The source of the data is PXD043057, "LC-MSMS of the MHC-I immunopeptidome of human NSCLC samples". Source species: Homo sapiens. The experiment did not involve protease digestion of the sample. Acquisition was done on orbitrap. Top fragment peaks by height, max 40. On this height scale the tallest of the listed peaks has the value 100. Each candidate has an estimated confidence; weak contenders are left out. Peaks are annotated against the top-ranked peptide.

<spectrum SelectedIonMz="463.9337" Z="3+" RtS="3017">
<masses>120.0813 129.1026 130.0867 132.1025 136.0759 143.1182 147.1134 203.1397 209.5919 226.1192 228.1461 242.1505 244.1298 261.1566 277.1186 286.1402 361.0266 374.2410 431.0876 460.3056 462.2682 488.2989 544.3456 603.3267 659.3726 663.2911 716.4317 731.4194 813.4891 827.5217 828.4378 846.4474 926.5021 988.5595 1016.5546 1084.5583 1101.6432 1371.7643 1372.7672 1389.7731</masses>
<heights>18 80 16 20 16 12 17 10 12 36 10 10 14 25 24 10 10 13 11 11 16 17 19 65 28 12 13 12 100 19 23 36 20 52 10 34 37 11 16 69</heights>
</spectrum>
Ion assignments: 120.0813 [immonium F] | 129.1026 [y1-H2O] | 130.0867 [y1-NH3] | 147.1134 [y1] | 228.1461 [b2] | 244.1298 [y2-NH3] | 261.1566 [y2] | 286.1402 [internal DGL] | 374.2410 [y3] | 460.3056 [a4] | 488.2989 [b4] | 544.3456 [y5] | 603.3267 [b5] | 659.3726 [y6] | 731.4194 [b6] | 828.4378 [b7-H2O] | 846.4474 [b7] | 988.5595 [a9] | 1016.5546 [b9]
Call: ARFLDKDGLINK (99%)
Calculated mass: 1388.7776 Da; Precursor mass error: +1.2 ppm; Cleavages seen: 8 of 11; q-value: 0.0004; Organism: Homo sapiens; Precursor neutral mass: 1388.779 Da; Residues the ladder does not order: A1-R2, F3-L4, G8-L9